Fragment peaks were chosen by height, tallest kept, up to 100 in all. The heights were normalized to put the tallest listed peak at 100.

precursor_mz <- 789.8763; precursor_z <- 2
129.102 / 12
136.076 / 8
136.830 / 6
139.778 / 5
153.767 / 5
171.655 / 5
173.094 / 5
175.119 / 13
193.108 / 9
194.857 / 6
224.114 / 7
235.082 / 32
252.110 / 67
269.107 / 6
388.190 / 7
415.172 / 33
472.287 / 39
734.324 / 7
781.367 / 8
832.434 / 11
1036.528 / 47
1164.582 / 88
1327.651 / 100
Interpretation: NHYQGFC[+57.0215]SIPLSR
Match confidence: almost certain
PTMs: carbamidomethylation on C7; Chemical formula: C69H103N21O20S; Error: -1.8 ppm; Share of listed intensity explained: 86%
Fragment matches:
* 136.076 = imm. Y
* 175.119 = y(1)+
* 224.114 = a(2)+
* 235.082 = b(2)-NH3+
* 252.110 = b(2)+
* 415.172 = b(3)+
* 472.287 = y(4)+
* 781.367 = p-NH3++
* 832.434 = y(7)+
* 1036.528 = y(9)+
* 1164.582 = y(10)+
* 1327.651 = y(11)+

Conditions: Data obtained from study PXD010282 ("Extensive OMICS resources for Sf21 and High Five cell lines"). Species in the dataset: Spodoptera frugiperda and Trichoplusia ni. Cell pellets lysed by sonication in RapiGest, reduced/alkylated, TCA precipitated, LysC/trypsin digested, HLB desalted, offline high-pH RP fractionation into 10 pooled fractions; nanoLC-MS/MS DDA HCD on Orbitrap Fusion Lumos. Recorded for this sample: strain: High Five; material: cells; extract: tryptic peptides, high pH reversed-phase prefractionated; method: MaxQuant Andromeda peak list, HCD FTMS. Proteins were cut into peptides with trypsin. Fragments with a clear isotope pattern were recalculated as singly charged ions.